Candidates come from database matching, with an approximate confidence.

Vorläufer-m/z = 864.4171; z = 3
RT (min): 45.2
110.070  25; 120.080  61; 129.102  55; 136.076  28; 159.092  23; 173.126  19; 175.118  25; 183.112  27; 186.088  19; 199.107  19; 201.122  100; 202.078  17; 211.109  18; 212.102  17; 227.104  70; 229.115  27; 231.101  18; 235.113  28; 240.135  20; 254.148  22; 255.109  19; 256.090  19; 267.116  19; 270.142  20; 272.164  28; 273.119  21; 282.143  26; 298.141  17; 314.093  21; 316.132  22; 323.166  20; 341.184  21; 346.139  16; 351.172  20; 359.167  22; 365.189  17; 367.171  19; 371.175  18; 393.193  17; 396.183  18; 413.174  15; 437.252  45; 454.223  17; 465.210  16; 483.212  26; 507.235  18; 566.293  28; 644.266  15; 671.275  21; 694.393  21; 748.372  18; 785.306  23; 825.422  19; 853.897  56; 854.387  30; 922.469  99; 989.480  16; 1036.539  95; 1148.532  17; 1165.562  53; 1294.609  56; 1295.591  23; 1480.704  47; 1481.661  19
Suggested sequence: EVANSLASLPEWEENPMKEYVR (confidence 99%)
Mods: none
Calculated monoisotopic mass: 2590.2374 Da
Precursor mass error: -3.0 ppm
Matched intensity: 60%
Bonds covered: 13 of 21
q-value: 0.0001
Taxon: Oryctolagus cuniculus
Residues whose order the peaks leave open: E1-V2, A3-L6, A7-L9, P10-E11, Y20-V21
Annotated peaks: 201.122 is a2+, 922.469 is y7+, 1036.539 is y8+, 227.104 is PE internal, 853.897 is y13++, 1294.609 is y10+, 1165.562 is y9+, 1480.704 is y11+, 437.252 is y3+, 136.076 is Imm-Y, 272.164 is a3+, 566.293 is y4+, 229.115 is b2+, 282.143 is b3-H2O+, 483.212 is b5-H2O+, 175.118 is y1+, 785.306 is PEWEEN internal, 159.092 is Imm-W, 316.132 is EW internal, 273.119 is ANS internal, 694.393 is y5+, 199.107 is PE-CO internal, 186.088 is AN internal, 255.109 is ANS-H2O internal, 825.422 is y6+, 211.109 is b2-H2O+, 396.183 is b4-H2O+, 748.372 is PMKEYV internal, 212.102 is NP internal, 1148.532 is y9-NH3+, 989.480 is y16++

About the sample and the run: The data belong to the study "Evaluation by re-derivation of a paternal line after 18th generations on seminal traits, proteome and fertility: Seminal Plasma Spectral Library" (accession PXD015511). Species sampled: Oryctolagus cuniculus. Sample conditions: strain: paternal line R; material: seminal plasma; extract: 1D SDS-PAGE gel slices, in-gel trypsin digest. Cleavage enzyme: trypsin. Acquired on TripleTOF 5600.